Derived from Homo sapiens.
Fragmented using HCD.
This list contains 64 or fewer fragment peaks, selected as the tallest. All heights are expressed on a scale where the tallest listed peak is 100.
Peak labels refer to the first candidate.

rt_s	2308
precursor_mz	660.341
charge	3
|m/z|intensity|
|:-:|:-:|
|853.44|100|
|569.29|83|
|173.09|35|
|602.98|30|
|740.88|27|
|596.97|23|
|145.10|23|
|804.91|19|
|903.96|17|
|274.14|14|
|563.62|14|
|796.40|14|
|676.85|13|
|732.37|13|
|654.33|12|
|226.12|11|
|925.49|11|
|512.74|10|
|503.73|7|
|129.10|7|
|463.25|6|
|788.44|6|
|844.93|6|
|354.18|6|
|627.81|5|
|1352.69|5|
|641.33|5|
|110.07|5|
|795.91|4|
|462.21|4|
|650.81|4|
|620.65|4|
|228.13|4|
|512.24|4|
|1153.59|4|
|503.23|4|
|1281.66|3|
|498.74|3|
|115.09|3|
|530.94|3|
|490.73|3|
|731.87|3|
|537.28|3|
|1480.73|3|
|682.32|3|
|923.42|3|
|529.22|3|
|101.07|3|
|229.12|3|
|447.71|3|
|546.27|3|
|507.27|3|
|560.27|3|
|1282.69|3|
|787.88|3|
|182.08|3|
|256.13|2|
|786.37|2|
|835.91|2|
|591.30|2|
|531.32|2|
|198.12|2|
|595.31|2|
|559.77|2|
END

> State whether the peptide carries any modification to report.
No modifications to list.

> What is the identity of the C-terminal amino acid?
W = tryptophan.

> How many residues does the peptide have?
Number of residues: 17.

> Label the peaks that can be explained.
853.44	y14++
569.29	y14+++
173.09	b2
602.98	y15+++
740.88	y12++
145.10	a2
804.91	y13++
903.96	y15++
274.14	b3
796.40	y13-NH3++
676.85	y11++
732.37	y12-NH3++
654.33	prec-H2O+++
226.12	internal PQ
925.49	y7
463.25	y7++
788.44	y6
844.93	y14-NH3++
354.18	internal PQQ
1352.69	y11
641.33	y10++
110.07	imm. H
795.91	y13-H2O++
1153.59	y9
1281.66	y10
731.87	y12-H2O++
101.07	imm. Q
229.12	internal EV
256.13	b3-H2O
198.12	internal PQ-CO

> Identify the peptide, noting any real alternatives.
TATPQQAQEVHEKLRGW [99%]